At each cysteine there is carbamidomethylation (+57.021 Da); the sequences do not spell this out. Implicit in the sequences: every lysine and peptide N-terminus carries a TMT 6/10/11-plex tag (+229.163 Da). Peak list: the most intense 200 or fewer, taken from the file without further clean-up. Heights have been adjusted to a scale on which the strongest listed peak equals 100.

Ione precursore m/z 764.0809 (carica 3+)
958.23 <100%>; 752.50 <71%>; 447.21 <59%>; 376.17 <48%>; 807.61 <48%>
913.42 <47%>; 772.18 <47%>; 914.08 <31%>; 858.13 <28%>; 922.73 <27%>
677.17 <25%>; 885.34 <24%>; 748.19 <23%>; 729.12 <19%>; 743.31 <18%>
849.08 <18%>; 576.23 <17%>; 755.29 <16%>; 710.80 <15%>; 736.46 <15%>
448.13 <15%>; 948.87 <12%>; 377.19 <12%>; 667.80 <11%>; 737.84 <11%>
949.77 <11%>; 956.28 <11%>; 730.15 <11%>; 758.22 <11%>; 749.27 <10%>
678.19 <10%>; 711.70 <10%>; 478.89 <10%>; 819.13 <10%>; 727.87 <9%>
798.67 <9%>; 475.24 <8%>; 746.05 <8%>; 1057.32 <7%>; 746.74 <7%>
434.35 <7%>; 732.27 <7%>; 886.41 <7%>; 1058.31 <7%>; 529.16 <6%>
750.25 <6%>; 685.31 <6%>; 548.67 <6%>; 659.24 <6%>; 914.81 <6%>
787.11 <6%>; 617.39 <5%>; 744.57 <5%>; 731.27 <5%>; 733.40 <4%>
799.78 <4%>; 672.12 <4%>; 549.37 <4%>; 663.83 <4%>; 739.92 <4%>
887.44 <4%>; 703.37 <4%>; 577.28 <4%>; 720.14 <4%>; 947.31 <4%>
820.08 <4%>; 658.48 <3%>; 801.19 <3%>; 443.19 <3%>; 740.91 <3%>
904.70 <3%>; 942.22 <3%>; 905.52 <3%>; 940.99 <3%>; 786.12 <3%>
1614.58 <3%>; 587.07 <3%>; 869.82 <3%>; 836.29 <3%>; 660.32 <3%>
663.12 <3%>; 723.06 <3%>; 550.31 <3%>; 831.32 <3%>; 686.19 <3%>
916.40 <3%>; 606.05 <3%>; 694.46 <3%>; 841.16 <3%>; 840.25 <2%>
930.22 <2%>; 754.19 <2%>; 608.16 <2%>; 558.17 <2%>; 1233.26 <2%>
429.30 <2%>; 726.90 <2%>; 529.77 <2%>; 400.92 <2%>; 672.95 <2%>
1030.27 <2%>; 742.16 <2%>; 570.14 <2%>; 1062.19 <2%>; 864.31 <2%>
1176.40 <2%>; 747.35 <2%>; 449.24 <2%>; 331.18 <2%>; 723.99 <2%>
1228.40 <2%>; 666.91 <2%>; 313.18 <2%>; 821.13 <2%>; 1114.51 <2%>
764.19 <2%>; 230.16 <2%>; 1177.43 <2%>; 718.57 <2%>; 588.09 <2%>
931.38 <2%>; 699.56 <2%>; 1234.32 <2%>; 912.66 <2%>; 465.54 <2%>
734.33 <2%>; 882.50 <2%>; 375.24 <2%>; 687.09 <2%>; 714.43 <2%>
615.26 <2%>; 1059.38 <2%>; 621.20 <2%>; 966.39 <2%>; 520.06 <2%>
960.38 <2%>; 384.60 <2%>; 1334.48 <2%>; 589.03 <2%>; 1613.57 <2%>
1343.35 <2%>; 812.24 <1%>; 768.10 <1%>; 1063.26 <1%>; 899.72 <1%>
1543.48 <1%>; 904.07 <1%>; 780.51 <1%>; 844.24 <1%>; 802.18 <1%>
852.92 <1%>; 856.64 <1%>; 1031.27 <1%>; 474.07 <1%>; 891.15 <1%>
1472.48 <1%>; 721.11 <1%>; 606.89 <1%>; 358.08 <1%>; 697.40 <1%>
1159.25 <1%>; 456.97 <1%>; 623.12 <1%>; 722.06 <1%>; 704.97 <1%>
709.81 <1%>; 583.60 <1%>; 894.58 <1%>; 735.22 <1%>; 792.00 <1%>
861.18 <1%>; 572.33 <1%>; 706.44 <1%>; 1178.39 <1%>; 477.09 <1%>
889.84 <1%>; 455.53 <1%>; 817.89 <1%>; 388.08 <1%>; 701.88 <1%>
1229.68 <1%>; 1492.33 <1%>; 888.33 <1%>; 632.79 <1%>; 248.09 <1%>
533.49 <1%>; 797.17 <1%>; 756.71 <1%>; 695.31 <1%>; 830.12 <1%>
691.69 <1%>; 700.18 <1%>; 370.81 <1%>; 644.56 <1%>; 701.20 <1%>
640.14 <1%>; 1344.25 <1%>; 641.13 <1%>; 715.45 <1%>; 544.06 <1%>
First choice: TGSPLTVATGNDQAATEAK, almost certain
PTMs: only the fixed ones | Elemental formula: C91[13C]8H166N24[15N]2O35 | Precursor error: -0.4 ppm | Matched intensity: 59% | Bond coverage: 15 of 18 | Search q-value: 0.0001 | Protein match: SH3-containing GRB2-like protein 3-interacting protein 1 (Sgip1, Q8VD37) | Taxon: Mus musculus | Order not fixed by the main ion series: G2-S3, P4-L5, N11-D12
Peak assignments:
* 331.18 = b1
* 376.17 = y1
* 377.19 = y1 13C
* 447.21 = y2
* 448.13 = y2 13C
* 475.24 = b3
* 478.89 = b8++
* 529.16 = b9++
* 576.23 = y3
* 577.28 = y3 13C
* 617.39 = y10++
* 667.80 = y11++
* 677.17 = y4
* 678.19 = y4 13C
* 685.31 = b5
* 686.19 = b5 13C
* 703.37 = y12++
* 736.46 = b13++
* 748.19 = y5
* 749.27 = y5 13C
* 752.50 = y13++
* 758.22 = p-H2O+++
* 772.18 = b14++
* 807.61 = b15++
* 849.08 = b16-H2O++
* 858.13 = b16++
* 885.34 = b7
* 886.41 = b7 13C
* 913.42 = b17-H2O++
* 922.73 = b17++
* 947.31 = y7
* 948.87 = b18-H2O++
* 956.28 = b8
* 958.23 = b18++
* 1176.40 = y9
* 1177.43 = y9 13C

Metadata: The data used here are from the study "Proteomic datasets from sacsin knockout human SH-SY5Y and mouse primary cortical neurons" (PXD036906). Material from Mus musculus was analysed. The protease used was trypsin. Tandem mass spectra were obtained by CID. Low-resolution MS/MS; allow 0.5 m/z on fragment masses.